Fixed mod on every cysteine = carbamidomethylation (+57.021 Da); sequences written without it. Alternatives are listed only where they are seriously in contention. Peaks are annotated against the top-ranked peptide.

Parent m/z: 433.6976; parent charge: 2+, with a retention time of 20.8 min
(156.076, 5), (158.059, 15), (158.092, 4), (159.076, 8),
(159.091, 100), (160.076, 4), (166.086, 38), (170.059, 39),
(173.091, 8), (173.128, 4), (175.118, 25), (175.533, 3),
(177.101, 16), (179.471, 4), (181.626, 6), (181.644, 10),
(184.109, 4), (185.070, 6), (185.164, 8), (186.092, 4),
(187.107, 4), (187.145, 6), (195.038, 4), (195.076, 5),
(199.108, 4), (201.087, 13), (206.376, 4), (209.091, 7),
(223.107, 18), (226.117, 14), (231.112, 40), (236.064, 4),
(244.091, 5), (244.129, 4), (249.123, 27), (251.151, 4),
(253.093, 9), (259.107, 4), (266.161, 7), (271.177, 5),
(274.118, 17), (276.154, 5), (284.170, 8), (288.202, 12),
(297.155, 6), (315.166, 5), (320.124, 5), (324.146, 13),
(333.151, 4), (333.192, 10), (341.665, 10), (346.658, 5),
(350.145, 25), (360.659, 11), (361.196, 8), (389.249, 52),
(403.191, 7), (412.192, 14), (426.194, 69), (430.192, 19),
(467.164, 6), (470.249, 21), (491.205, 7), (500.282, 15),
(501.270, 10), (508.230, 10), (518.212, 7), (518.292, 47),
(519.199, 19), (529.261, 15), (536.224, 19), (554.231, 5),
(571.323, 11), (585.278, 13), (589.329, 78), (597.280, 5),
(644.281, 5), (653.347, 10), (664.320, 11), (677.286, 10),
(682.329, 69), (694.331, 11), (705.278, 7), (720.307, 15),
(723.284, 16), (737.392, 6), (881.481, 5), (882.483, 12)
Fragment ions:
| m/z | ion |
|---|---|
| 166.09 | y1 |
| 223.11 | y2 |
| 226.12 | b2-H2O |
| 244.13 | b2 |
| 297.16 | b3-H2O |
| 315.17 | b3 |
| 320.12 | y3-H2O |
| 430.19 | b4 |
| 529.26 | b5 |
| 644.28 | b6 |
Peptide: DKADVDGF
Reliability: 85%
Next best: none found
Molecular formula: C37H55N9O15
Monoisotopic mass: 865.3818 Da
Mass error: -1.3 ppm
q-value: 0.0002
Protein match: Triosephosphate isomerase (TPI1, P00942)
Species: Saccharomyces cerevisiae
Specificity: one end was not made by the enzyme

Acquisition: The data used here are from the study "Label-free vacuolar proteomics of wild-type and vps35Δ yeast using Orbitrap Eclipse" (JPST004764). The sample comes from Saccharomyces cerevisiae. Experimental condition: strain: BY4741; material: isolated vacuoles; genotype: wild type; time: stationary phase. The protease here was trypsin. Recorded with HCD fragmentation (instrument: Orbitrap Eclipse).